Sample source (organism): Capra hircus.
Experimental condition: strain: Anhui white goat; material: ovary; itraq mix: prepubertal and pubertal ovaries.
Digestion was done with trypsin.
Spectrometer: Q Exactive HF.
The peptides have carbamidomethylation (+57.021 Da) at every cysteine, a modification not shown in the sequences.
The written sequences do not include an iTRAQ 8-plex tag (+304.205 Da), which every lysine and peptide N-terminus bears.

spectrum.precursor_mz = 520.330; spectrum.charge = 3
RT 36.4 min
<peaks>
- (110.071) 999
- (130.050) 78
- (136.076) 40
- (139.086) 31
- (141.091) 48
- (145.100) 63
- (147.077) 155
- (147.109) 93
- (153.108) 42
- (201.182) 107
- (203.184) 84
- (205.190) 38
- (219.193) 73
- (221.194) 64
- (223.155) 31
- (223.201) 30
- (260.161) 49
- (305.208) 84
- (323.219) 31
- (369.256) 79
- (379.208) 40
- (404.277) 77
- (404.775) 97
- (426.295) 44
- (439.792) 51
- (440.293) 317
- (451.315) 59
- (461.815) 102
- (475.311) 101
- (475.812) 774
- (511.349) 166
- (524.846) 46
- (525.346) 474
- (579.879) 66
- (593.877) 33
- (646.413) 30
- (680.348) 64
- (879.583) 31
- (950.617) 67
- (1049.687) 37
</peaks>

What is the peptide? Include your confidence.
KAAAVHLLQ
Probability: 99%

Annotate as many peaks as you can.
147.077 is y1, 260.161 is y2, 369.256 is b1²⁺, 404.775 is b2²⁺, 879.583 is b3, 440.293 is b3²⁺, 950.617 is b4, 475.812 is b4²⁺, 1049.687 is b5, 525.346 is b5²⁺, 593.877 is b6²⁺, 130.050 is y1-NH3, 379.208 is AAVH internal, 110.071 is Imm-H

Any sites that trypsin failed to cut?
Total missed: 1 (after K1).

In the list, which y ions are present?
y1 and y2.

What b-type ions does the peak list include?
b1, b2, b3, b4, b5 and b6.